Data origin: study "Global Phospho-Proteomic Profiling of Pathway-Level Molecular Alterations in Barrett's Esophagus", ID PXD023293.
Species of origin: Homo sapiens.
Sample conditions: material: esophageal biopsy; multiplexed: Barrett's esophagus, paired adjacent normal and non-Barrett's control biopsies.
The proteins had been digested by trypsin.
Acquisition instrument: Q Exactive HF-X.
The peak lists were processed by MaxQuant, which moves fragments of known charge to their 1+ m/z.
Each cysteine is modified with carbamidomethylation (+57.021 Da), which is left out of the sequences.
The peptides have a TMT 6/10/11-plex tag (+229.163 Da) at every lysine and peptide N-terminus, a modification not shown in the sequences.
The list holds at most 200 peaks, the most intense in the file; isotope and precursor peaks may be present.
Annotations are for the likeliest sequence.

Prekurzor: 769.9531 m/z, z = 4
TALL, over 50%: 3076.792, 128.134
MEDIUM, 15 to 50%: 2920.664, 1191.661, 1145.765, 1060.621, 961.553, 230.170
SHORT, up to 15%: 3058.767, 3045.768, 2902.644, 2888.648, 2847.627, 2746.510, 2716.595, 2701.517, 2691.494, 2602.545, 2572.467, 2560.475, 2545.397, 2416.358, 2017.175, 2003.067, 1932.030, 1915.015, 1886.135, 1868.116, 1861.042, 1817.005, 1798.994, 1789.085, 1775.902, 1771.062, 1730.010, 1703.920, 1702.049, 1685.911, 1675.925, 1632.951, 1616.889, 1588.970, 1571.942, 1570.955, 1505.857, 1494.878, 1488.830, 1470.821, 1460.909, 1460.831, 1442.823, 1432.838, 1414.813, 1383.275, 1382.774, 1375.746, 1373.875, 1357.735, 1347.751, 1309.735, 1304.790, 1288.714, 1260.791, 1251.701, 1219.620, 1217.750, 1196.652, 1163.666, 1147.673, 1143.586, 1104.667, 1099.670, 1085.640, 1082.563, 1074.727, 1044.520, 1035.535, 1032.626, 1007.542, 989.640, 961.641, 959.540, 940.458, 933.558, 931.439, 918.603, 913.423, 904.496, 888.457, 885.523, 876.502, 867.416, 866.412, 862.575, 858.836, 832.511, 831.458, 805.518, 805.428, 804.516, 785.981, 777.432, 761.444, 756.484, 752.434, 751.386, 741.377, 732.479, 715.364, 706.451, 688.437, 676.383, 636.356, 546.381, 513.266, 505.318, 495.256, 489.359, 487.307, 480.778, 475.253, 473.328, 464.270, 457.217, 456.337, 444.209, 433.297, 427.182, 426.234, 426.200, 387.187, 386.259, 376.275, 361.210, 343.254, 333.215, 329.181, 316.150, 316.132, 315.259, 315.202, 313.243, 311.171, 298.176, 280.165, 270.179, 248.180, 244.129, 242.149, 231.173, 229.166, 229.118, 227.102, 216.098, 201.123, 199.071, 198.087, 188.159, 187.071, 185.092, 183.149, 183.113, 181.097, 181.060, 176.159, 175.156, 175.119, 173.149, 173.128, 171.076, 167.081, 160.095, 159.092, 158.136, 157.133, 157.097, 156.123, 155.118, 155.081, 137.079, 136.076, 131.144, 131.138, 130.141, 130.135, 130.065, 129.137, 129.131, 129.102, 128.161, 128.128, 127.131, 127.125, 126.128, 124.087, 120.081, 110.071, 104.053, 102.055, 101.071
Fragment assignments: immonium Q (101.071), immonium E (102.055), immonium M (104.053), reporter ion (126.128), reporter ion (127.125), reporter ion (127.131), reporter ion (128.128), reporter ion (128.134), reporter ion (129.131), reporter ion (129.137), reporter ion (130.135), reporter ion (130.141), reporter ion (131.138), reporter ion (131.144), int PS-28 (157.097), int PS-18 (167.081), int SI-28 (173.128), int SI-18 (183.113), int PS (185.092), int DA (187.071), int QS-18 (198.087), int SI (201.123), int QS (216.098), int EV (229.118), intact tag (230.170), intact tag M+1 (231.173), int IQ (242.149), int PSI-18 (280.165), int PSI (298.176), int SIQ-18 (311.171), int MPS (316.132), int SLD (316.150), int SIQ (329.181), a1 (333.215), b1 (361.210), y1 (376.275), int SLDA (387.187), int PSIQ (426.234), int QSLD (444.209), b2 (475.253), y2-18 (487.307), y2 (505.318), int PSIQS (513.266), y10-18^2 (785.981), a3 (804.516), b3 (832.511), y3 (862.575), a4 (933.558), b4 (961.553), y4 (961.641), a5 (1032.626), b5 (1060.621), y5 (1074.727), y6 (1145.765), a6 (1163.666), b6 (1191.661), y7 (1260.791), b7 (1288.714), a8 (1347.751), b8-18 (1357.735), y8 (1373.875), b8 (1375.746), a9 (1460.831), y9 (1460.909), b9-18 (1470.821), b9 (1488.830), y10-18 (1570.955), y10-17 (1571.942), y10 (1588.970), b10 (1616.889), a11 (1675.925), b11-18 (1685.911), y11 (1702.049), b11 (1703.920), y12-18 (1771.062), y12 (1789.085), b12-18 (1798.994), b12 (1817.005), y13-18 (1868.116), y13 (1886.135), b13-17 (1915.015), b13 (1932.030), b14 (2003.067), y14 (2017.175), b17 (2572.467), y17 (2602.545), b18 (2701.517), y18 (2716.595), p (3076.792)
Proposed peptides:
  MNKEVMPSIQSLDALVKEK | 99%
Modified residues: only the fixed ones | Precursor error: -0.5 ppm | Intensity explained: 80% | Bonds covered: 18 of 18 | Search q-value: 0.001 | From protein: Gastrokine-1 (GKN1, Q9NS71) | Location: 86-104 | Protein's organism: Homo sapiens | Observed mass: 3075.783 Da